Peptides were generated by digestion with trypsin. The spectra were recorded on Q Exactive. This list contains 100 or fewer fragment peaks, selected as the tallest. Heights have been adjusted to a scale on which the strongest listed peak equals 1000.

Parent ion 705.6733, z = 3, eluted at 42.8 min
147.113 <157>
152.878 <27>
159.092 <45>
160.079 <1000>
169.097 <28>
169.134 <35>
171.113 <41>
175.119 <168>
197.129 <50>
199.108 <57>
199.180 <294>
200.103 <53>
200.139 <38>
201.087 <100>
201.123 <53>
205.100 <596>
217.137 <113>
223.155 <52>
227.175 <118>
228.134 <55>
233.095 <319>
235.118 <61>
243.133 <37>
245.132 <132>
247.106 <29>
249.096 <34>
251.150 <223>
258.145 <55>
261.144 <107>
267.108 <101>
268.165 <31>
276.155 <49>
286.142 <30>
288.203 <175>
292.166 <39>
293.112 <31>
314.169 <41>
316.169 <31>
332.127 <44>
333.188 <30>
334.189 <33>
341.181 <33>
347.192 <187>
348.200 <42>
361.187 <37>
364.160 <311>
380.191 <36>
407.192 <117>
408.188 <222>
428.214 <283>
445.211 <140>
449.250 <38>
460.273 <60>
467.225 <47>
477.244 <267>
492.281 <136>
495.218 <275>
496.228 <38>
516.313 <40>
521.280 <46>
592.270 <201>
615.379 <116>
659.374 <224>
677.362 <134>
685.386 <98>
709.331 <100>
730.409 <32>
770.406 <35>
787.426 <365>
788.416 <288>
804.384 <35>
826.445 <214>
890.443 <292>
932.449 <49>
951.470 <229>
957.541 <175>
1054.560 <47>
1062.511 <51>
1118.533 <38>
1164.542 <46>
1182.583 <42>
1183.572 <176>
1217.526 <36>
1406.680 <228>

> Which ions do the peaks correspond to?
y1+ 147.11, a2+ 205.10, b2+ 233.10, y2-H2O+ 258.15, y2+ 276.16, int. LAE 314.17, y3+ 347.19, int. HLP 348.20, int. PEH 364.16, int. EHL 380.19, b8-H2O++ 445.21, int. HLPT 449.25, y4+ 460.27, int. PEHL 477.24, y6+ 659.37, b6+ 709.33, y7-H2O+ 770.41, y7+ 788.42, y8+ 951.47, y9-NH3+ 1062.51, b10+ 1164.54, y12+ 1406.68

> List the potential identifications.
MTPEHLPTEQYEAQLAEK (prob. 0.99)